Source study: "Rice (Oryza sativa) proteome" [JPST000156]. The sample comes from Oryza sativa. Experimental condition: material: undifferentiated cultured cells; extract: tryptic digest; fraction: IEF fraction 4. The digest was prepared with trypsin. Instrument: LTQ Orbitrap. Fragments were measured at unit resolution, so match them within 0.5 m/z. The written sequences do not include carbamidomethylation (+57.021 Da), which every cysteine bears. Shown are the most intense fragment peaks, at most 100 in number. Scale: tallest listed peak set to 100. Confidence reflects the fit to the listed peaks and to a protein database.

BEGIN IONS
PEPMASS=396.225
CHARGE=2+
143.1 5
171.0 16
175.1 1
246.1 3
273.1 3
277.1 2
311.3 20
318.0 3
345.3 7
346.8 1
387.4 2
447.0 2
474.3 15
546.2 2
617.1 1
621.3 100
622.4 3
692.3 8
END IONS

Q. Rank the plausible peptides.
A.
1. VAFEVAR (99%)

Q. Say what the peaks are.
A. 143.1 (a2); 171.0 (b2); 175.1 (y1); 246.1 (y2); 311.3 (y5++); 318.0 (b3); 345.3 (y3); 447.0 (b4); 474.3 (y4); 546.2 (b5); 621.3 (y5); 622.4 (y5 isotope); 692.3 (y6)

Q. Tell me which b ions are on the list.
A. b2, b3, b4 and b5.

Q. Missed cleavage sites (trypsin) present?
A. There are none.